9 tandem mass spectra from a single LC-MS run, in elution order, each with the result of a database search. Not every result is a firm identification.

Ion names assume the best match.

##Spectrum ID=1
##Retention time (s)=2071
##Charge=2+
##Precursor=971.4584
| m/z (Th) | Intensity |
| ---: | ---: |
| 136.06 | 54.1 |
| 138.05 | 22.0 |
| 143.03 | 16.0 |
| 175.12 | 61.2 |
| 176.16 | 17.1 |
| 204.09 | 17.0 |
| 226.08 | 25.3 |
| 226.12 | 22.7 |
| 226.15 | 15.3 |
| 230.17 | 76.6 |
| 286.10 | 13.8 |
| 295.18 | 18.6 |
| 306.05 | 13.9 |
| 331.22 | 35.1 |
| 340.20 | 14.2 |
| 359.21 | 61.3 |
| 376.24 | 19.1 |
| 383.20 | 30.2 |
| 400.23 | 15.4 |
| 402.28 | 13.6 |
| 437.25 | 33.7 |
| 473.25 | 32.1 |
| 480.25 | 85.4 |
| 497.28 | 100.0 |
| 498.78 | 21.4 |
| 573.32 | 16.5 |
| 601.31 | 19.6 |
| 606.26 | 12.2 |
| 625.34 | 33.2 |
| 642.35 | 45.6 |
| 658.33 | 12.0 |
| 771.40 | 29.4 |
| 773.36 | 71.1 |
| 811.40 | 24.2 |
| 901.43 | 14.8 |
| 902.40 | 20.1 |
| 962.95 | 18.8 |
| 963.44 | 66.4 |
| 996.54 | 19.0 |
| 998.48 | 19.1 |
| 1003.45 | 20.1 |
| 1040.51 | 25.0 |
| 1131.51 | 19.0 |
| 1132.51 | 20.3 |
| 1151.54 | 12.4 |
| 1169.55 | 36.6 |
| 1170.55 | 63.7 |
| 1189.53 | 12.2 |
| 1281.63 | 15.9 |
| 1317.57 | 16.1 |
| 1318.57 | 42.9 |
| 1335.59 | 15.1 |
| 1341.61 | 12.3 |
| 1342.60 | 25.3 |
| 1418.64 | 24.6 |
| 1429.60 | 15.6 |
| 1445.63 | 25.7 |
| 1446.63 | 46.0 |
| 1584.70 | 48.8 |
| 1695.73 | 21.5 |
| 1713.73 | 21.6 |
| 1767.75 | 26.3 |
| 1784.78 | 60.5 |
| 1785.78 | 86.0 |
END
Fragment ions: y4 = 497.28, y4-NH3 = 480.25, intact tag = 230.17, b5 = 773.36, b1 = 359.21, y1 = 175.12, y10 = 1169.55, a1 = 331.22, y5 = 625.34, b2 = 473.25, y3-NH3 = 383.20, b11 = 1445.63, y9 = 1040.51, y7 = 811.40, int QP = 226.12, b8 13C = 1132.51, b6 = 902.40, b7 = 1003.45, b3 = 601.31, b8 = 1131.51, parent-NH3 2+ = 962.95, a3 = 573.32, b10 = 1317.57, y3 = 400.23, y10-H2O = 1151.54, y12 = 1341.61, b4 = 658.33
Leading candidate: (tmt)-ENQGDETQGQ(deam)QPPQR
Conf.: fairly confident
Calculated monoisotopic mass: 1940.9027 Da
Intensity explained: 47%
Protein match: Y-box-binding protein 1 (YBX1, P67809)
Organism: Homo sapiens
Neutral mass: 1940.902 Da

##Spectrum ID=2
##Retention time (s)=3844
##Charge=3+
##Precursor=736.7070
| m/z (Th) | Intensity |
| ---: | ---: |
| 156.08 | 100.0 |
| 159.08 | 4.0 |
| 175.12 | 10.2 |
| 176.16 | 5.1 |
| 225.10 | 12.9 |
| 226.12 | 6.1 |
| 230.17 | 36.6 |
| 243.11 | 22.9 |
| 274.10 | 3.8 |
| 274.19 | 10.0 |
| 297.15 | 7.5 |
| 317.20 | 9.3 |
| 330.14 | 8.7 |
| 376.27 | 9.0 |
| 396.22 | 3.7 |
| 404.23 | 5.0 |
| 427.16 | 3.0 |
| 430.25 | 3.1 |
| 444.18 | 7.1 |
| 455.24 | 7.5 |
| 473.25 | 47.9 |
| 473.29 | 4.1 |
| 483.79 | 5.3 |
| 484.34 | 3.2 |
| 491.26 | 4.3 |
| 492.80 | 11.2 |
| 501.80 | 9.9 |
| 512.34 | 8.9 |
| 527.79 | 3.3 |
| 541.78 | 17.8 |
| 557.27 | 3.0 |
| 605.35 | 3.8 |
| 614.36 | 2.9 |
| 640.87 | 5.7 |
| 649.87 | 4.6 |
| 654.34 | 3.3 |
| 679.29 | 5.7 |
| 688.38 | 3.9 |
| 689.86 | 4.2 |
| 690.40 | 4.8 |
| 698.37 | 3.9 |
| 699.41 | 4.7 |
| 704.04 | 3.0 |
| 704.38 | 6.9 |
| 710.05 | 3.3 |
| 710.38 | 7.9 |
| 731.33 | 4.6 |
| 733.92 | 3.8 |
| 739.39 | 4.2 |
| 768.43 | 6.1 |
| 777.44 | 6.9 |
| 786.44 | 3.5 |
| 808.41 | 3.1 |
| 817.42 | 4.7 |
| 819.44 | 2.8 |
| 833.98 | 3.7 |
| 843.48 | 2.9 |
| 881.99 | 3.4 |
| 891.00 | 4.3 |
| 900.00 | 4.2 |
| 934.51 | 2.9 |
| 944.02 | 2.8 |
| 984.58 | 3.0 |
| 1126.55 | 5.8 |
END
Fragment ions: y1 = 156.08, b3-H3PO4 = 473.25, intact tag = 230.17, y2 = 243.11, b6 2+ = 541.78, y2-H2O = 225.10, b6-H3PO4 2+ = 492.80, b1 = 317.20, int PGK(tmt) = 512.34, y3 = 330.14, int PQA = 297.15, y4 = 444.18, b12-H3PO4 2+ = 777.44, parent-H3PO4 3+ 13C = 704.38, int PQ = 226.12, y11 = 1126.55, b9-H3PO4 2+ = 640.87, b2 = 404.23, b10-H3PO4 2+ = 690.40, b12-H2O 2+ = 817.42, y7 = 731.33, b14-H3PO4 2+ = 891.00, b10 2+ = 739.39, b9 2+ = 689.86, b8-H3PO4 2+ = 605.35, b11-H3PO4 2+ = 733.92, b13-H3PO4 2+ = 833.98, int PQAV = 396.22, b8 2+ = 654.34, y5 = 557.27, parent-H3PO4 3+ = 704.04, y4-NH3 = 427.16, b6-H3PO4 = 984.58, b15-H3PO4 2+ = 934.51, y14 2+ = 819.44
Leading candidate: (tmt)-SSS(ph)PGK(tmt)PQAVSSLNSSH
Conf.: confident
Calculated monoisotopic mass: 2207.0989 Da
Intensity explained: 73%
Protein match: AF4/FMR2 family member 4 (AFF4, Q9UHB7)
Organism: Homo sapiens
Neutral mass: 2207.099 Da

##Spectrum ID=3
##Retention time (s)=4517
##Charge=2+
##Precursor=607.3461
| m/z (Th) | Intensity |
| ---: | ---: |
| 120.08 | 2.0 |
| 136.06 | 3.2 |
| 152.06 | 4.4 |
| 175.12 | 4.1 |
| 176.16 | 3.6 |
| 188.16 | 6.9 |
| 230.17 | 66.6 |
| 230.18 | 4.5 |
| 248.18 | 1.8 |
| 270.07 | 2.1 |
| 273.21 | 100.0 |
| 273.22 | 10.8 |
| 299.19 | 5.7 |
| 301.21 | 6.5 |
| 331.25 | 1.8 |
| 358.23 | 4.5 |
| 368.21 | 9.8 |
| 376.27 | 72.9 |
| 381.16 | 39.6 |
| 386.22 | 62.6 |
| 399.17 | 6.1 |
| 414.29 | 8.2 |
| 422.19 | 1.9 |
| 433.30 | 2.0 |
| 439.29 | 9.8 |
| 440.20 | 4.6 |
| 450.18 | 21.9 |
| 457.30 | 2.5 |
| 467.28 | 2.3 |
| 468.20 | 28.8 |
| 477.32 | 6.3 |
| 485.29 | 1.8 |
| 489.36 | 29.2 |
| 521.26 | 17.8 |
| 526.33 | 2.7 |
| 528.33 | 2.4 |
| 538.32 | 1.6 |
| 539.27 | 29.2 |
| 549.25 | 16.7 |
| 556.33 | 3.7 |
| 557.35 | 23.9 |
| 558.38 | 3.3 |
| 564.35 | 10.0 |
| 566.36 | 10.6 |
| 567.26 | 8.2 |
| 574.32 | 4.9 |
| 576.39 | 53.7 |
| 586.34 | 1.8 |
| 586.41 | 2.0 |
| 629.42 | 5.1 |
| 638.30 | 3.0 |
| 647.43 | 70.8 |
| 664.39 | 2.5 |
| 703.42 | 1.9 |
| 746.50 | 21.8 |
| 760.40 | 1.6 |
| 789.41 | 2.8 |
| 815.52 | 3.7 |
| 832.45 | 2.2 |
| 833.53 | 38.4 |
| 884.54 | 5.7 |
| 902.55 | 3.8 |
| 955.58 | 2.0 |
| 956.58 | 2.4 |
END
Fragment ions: y1 = 376.27, y4 = 647.43, intact tag = 230.17, y3 = 576.39, b1 = 381.16, y6 = 833.53, y2 = 489.36, a3 = 539.27, b2 = 468.20, b2-H2O = 450.18, y5 = 746.50, b3-H2O = 549.25, b3 = 567.26, y4-H2O = 629.42, a2 = 440.20, y6-H2O = 815.52, y3-H2O = 558.38, b4 = 638.30
Leading candidate: (tmt)-C(triox)SVASIK(tmt)
Conf.: fairly confident
Calculated monoisotopic mass: 1212.6790 Da
Intensity explained: 58%
Protein match: Eukaryotic translation initiation factor 2 subunit 2 (EIF2S2, P20042)
Organism: Homo sapiens
Neutral mass: 1212.678 Da

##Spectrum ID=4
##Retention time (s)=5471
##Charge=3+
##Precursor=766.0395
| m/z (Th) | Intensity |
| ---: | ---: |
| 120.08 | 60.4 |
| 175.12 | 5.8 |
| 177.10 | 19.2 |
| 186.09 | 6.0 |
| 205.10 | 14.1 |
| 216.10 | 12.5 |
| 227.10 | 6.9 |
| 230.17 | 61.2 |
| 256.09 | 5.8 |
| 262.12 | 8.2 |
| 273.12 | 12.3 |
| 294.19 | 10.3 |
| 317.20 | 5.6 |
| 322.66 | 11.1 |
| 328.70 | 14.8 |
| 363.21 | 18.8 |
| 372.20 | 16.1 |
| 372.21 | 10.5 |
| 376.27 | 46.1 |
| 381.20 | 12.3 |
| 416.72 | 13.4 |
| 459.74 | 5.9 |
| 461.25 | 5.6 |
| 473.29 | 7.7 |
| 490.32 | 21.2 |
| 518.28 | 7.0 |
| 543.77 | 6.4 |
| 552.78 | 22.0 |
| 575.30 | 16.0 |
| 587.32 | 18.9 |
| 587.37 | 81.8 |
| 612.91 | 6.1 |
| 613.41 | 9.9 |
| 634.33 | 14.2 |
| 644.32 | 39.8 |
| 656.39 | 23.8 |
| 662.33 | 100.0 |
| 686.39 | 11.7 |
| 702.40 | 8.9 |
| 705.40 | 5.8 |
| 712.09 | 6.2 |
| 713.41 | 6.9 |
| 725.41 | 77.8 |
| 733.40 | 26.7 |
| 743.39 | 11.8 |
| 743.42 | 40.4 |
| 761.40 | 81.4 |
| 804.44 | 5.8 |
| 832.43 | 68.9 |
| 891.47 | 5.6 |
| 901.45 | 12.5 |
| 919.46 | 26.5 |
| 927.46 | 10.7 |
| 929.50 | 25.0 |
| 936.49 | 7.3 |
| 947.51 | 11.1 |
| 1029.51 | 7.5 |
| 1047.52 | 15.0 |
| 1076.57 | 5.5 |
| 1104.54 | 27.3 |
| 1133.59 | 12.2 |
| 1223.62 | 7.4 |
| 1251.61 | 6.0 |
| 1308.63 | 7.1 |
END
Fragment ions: b6 = 662.33, y3 = 587.37, b7 = 761.40, b8 = 832.43, intact tag = 230.17, F immonium = 120.08, y1 = 376.27, y5-H3PO4 = 743.42, b6-H2O = 644.32, b11 = 1104.54, a7 = 733.40, b9 = 919.46, y4-H3PO4 = 656.39, y2 = 490.32, int GF-CO = 177.10, b5 = 575.30, b10 = 1047.52, y4-H3PO4 2+ = 328.70, a6 = 634.33, int GF = 205.10, int SQ = 216.10, b9-H2O = 901.45, int SQG = 273.12, b7-H2O = 743.39, y7-H3PO4 = 947.51, y5-H3PO4 2+ = 372.21, y3 2+ = 294.19, int GFG = 262.12, y2-NH3 = 473.29, b10-H2O = 1029.51, a12 = 1223.62, b13 = 1308.63, b4 = 518.28, b12 = 1251.61, int QG = 186.09, a8 = 804.44, a9 = 891.47, b1 = 317.20, b3 = 461.25
Leading candidate: (tmt)-SSGGGSVASQGFGFSS(ph)PNK(tmt)
Conf.: confident
Calculated monoisotopic mass: 2295.0938 Da
Intensity explained: 74%
Protein match: Nuclear pore complex protein Nup214 (NUP214, P35658)
Organism: Homo sapiens
Neutral mass: 2295.097 Da

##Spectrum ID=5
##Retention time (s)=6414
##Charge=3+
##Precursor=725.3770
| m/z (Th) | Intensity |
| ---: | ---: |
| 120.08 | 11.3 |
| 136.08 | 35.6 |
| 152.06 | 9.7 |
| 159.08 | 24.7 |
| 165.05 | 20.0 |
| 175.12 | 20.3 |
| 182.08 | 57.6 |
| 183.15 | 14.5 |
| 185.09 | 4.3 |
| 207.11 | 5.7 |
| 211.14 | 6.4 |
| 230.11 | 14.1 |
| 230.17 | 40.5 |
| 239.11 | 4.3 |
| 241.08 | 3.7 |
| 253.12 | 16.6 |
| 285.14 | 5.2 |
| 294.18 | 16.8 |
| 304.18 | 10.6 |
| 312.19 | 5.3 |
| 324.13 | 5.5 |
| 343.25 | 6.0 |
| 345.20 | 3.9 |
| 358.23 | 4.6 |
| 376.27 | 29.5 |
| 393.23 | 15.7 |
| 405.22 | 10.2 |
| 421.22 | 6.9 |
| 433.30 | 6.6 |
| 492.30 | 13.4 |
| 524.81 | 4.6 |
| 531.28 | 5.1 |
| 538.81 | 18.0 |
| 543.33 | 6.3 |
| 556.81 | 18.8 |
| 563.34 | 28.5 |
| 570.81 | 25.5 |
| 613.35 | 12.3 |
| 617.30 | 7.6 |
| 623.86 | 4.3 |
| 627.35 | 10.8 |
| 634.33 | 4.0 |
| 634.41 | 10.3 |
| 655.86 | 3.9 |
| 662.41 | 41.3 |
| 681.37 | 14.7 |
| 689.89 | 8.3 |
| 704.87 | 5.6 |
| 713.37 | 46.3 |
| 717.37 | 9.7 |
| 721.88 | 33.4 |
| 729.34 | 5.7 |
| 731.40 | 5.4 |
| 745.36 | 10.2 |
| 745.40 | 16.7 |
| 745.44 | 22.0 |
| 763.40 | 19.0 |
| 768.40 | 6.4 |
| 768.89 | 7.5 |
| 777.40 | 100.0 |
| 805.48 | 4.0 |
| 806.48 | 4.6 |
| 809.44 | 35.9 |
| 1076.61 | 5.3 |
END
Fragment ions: b12 2+ = 777.40, y1 = 182.08, b11 2+ = 713.37, b4 = 662.41, intact tag = 230.17, b5 = 809.44, Y immonium = 136.08, b3 = 563.34, b8 2+ = 570.81, int TG = 159.08, b5-CH4SO = 745.44, int PLT-H2O = 294.18, y2 = 253.12, b1 = 393.23, int PL-CO = 183.15, int TGA = 230.11, b2 = 492.30, b9 2+ = 627.35, a4 = 634.41, int PHIG = 405.22, int PPHIGD = 617.30, b12-NH3 2+ = 768.89, b12-H2O 2+ = 768.40, int PL = 211.14, b8-CH4SO = 1076.61, int PLT = 312.19, b10 2+ = 655.86
Leading candidate: (tmt)-YVAVM(ox)PPHIGDQPLTGAY
Conf.: confident
Calculated monoisotopic mass: 2173.1081 Da
Intensity explained: 63%
Protein match: Flavin reductase (NADPH) (BLVRB, P30043)
Organism: Homo sapiens
Neutral mass: 2173.109 Da

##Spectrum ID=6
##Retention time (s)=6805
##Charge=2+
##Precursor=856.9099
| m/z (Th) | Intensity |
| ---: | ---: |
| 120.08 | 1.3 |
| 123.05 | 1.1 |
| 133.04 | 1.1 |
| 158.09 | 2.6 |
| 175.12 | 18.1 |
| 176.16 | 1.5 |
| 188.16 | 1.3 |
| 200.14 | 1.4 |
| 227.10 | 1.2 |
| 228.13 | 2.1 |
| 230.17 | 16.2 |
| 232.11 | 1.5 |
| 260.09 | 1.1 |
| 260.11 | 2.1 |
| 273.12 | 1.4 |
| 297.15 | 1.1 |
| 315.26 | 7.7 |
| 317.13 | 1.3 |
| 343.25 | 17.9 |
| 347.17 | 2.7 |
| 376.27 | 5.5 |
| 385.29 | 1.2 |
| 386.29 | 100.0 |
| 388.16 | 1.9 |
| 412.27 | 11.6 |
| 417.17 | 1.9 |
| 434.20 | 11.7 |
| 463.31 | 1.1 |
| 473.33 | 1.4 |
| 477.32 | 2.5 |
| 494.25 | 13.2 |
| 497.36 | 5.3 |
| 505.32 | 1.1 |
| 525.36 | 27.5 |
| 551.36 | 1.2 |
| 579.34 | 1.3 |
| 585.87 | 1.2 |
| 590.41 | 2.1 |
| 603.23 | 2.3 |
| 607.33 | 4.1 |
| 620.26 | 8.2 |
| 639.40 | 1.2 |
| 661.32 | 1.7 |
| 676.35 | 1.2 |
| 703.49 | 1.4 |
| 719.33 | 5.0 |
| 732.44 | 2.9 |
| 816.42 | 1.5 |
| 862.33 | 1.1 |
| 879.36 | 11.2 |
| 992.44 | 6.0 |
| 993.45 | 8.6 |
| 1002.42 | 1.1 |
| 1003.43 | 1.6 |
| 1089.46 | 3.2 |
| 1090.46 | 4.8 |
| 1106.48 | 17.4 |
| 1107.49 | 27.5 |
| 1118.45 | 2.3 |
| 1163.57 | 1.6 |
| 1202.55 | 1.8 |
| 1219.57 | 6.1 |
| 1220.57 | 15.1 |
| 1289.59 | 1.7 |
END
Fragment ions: y1 = 175.12, b1 = 343.25, y10 = 1106.48, intact tag = 230.17, b2 = 494.25, y4 = 434.20, y8 = 879.36, y6 = 620.26, a1 = 315.26, y11 = 1219.57, y9 = 992.44, y7 = 719.33, b3 = 607.33, y10-NH3 = 1089.46, y3 = 347.17, y1-NH3 = 158.09, y6-NH3 = 603.23, y4-NH3 = 417.17, int NIC(cam) = 388.16, y11-NH3 = 1202.55, y2-NH3 = 273.12, a3 = 579.34, int C(cam)VG = 317.13, y8-NH3 = 862.33, int SGD = 260.09, C(cam) immonium = 133.04
Leading candidate: (tmt)-LC(triox)LNIC(cam)VGESGDR
Conf.: fairly confident
Calculated monoisotopic mass: 1711.8072 Da
Intensity explained: 40%
Protein match: Large ribosomal subunit protein uL5 (RPL11, P62913)
Organism: Homo sapiens
Neutral mass: 1711.805 Da

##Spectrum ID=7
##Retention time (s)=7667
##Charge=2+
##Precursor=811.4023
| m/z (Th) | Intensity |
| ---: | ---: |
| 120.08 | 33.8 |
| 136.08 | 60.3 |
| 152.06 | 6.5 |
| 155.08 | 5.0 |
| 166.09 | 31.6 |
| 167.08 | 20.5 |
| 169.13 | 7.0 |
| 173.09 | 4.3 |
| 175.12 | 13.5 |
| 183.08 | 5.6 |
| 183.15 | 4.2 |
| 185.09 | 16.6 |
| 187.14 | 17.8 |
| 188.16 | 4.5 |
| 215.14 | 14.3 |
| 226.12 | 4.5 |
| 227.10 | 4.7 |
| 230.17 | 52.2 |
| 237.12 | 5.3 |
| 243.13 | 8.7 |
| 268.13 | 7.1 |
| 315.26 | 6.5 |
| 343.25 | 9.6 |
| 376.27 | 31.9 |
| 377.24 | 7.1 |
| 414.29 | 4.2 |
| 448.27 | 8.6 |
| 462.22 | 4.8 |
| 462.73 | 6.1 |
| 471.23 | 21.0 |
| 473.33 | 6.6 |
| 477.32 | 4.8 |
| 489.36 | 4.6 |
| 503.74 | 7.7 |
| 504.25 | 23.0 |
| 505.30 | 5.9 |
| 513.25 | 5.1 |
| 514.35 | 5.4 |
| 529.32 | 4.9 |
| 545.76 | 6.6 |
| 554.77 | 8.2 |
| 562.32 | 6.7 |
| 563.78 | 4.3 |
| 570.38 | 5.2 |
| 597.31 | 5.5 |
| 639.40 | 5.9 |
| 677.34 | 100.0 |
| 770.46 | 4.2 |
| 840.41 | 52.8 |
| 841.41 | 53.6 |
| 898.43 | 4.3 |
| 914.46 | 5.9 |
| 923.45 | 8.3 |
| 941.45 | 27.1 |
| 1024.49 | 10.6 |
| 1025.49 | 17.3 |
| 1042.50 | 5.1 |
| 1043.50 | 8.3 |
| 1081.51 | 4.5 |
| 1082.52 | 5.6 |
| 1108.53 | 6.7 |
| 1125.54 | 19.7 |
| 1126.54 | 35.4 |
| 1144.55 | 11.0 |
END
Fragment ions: b5 = 677.34, Y immonium = 136.08, b6 13C = 841.41, b6 = 840.41, intact tag = 230.17, F immonium = 120.08, y1 = 166.09, b7 = 941.45, b9-H2O = 1125.54, int TI-CO = 187.14, int TI = 215.14, b8-H2O = 1024.49, int IE = 243.13, b2 = 448.27, b7-H2O = 923.45, b1 = 377.24, b4 = 562.32, b3 = 505.30, y2 = 237.12, b8 = 1042.50
Leading candidate: (tmt)-FAGGDYTTTIEAF
Conf.: confident
Calculated monoisotopic mass: 1620.7874 Da
Intensity explained: 58%
Protein match: Bifunctional glutamate/proline--tRNA ligase (EPRS1, P07814)
Organism: Homo sapiens
Neutral mass: 1620.790 Da

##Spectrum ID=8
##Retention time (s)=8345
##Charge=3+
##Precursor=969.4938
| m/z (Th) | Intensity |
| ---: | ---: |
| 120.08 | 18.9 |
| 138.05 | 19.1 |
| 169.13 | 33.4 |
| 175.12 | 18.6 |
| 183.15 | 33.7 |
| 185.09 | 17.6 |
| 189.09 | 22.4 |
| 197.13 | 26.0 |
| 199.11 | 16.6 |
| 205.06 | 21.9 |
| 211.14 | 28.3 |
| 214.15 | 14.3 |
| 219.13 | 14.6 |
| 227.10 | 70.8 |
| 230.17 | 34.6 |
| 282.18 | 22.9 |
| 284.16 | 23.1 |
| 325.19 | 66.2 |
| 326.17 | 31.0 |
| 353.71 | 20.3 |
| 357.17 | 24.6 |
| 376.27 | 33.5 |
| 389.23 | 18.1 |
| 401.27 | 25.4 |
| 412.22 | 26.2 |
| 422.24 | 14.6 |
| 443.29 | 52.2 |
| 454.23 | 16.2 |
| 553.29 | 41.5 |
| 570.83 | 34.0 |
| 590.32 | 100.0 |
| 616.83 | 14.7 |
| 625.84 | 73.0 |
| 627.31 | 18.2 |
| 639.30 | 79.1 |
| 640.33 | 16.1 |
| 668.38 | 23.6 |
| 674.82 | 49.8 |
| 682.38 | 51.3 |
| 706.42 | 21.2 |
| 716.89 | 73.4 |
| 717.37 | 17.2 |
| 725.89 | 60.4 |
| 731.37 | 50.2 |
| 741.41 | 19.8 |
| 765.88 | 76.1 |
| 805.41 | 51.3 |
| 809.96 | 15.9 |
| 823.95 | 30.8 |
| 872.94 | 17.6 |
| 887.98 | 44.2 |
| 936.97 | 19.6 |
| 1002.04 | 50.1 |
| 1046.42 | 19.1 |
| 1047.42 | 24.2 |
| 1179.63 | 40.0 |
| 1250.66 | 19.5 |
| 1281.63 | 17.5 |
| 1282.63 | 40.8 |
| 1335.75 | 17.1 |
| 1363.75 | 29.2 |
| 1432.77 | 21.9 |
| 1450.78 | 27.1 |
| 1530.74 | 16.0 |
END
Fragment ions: none made
Leading candidate: unknown
Neutral mass: 2905.460 Da

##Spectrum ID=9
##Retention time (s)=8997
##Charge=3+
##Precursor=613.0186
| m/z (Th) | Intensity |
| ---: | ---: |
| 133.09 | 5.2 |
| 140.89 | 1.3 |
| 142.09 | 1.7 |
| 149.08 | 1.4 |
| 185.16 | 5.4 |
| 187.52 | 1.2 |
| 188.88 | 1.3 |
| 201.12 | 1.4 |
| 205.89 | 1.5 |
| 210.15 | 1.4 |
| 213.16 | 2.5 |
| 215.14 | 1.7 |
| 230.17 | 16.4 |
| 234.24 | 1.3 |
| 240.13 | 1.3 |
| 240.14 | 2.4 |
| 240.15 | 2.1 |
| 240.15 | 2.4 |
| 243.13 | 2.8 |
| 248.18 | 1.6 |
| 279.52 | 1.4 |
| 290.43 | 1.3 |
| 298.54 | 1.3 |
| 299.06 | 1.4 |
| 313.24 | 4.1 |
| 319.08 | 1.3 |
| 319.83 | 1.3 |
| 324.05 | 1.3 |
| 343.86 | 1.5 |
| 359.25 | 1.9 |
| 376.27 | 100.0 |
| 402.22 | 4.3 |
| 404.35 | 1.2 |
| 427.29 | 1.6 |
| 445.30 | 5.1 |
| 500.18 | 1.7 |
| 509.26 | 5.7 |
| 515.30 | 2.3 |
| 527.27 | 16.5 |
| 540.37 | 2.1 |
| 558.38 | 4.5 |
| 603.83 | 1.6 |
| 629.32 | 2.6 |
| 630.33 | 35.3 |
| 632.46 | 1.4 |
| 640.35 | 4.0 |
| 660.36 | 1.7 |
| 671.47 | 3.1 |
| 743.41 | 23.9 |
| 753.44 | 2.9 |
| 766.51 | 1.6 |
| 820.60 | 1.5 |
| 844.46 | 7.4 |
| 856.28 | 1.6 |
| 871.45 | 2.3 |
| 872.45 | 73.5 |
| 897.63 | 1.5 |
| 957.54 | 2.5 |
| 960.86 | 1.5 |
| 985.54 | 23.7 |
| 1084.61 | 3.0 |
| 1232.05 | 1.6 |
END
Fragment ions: y1 = 376.27, b6 = 872.45, b4 = 630.33, b5 = 743.41, b7 = 985.54, y2 = 527.27, intact tag = 230.17, a6 = 844.46, y2-H2O = 509.26, int LV-CO = 185.16, b2 = 402.22, y3 = 640.35, b8 = 1084.61, y4 = 753.44, int LE = 243.13, a7 = 957.54, int LV = 213.16, b3 = 515.30, y1-NH3 = 359.25, int LE-CO = 215.14
Leading candidate: (tmt)-GDLDLELVLLC(triox)K(tmt)
Conf.: fairly confident
Calculated monoisotopic mass: 1836.0320 Da
Intensity explained: 81%
Protein match: Interleukin enhancer-binding factor 3 (ILF3, Q12906)
Organism: Homo sapiens
Neutral mass: 1836.034 Da

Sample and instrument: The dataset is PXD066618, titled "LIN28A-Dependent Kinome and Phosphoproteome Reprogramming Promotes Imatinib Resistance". Sample origin: Homo sapiens. The study compares the proteome and phosphoproteome of the K562 chronic myeloid leukemia cell line with an imatinib-resistant derivative (ImR), cultured with or without imatinib, to find mediators of tyrosine kinase inhibitor resistance. Further TMT plexes compare ImR cells with LIN28A shRNA knockdown against scrambled control, and K562 cells overexpressing LIN28A against empty vector. Each run is a high-pH fraction of one multiplexed TMT-11plex pool, so conditions are mixed within each run. Recorded for this sample: material: cells; medium: IMDM with GlutaMAX and 10% fetal bovine serum; extract: pSer/pThr phosphopeptides (Ti4+-IMAC). Enzyme used for proteolysis: trypsin. Instrument: Q Exactive Plus (fragmentation by HCD).